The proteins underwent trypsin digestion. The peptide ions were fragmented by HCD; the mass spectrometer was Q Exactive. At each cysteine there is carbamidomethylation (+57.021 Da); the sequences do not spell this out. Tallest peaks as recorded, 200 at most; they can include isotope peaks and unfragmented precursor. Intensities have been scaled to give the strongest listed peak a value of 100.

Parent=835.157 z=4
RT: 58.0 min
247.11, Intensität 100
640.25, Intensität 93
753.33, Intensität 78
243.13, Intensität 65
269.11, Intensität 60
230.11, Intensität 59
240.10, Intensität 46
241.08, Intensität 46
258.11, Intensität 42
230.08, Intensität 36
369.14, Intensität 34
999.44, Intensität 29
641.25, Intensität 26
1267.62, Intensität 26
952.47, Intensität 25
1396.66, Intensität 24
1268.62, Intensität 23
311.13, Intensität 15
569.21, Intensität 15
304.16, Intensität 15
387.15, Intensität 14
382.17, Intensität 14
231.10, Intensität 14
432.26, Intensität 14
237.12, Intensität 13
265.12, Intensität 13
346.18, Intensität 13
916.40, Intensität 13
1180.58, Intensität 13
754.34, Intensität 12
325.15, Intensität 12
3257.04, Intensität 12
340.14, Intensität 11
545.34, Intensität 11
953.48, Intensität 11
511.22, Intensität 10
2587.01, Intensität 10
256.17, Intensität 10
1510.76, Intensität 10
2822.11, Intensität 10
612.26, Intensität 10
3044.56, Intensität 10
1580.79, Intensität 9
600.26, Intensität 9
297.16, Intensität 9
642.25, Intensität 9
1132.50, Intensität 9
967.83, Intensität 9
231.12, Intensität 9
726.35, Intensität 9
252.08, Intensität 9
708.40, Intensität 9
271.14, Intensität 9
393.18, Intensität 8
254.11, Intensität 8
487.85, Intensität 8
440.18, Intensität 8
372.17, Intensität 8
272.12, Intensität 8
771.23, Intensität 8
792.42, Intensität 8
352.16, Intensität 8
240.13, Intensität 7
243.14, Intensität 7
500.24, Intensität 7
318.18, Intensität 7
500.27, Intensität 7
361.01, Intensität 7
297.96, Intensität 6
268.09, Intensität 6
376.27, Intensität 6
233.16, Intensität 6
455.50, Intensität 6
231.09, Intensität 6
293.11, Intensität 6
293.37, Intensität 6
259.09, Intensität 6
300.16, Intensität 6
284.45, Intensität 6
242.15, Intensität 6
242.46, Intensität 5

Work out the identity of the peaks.
304.16 [y2]; 432.26 [y3]; 545.34 [y4]; 708.40 [y5]; 952.47 [y7]; 1180.58 [y9]; 1267.62 [y10]; 1396.66 [y11]; 1580.79 [y13]; 269.11 [b2]; 340.14 [b3]; 569.21 [b5]; 640.25 [b6]; 753.33 [b7]; 916.40 [b8]; 999.44 [b9-H2O]; 612.26 [a6]; 256.17 [int(AAL)]; 271.14 [int(QAA)]; 369.14 [int(EEQ-H2O)]; 372.17 [int(IEE)]; 387.15 [int(EEQ)]; 500.24 [int(IEEQ)]; 641.25 [b6 M+1]; 642.25 [b6 M+2]; 754.34 [b7 M+1]; 953.48 [y7 M+1]; 1268.62 [y10 M+1]

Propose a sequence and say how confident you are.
{"MHADNAIYTVIEEQAAALESLDDEYLKER": 0.99}

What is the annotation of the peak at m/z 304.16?
The signal at m/z 304.16 is annotated y2: the last 2 residues (ER), charge 1+.

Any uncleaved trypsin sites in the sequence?
Missed after K27; count 1.

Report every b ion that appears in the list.
b2, b3, b5, b6, b7 and b8.

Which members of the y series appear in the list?
y2, y3, y4, y5, y7, y9, y10, y11 and y13.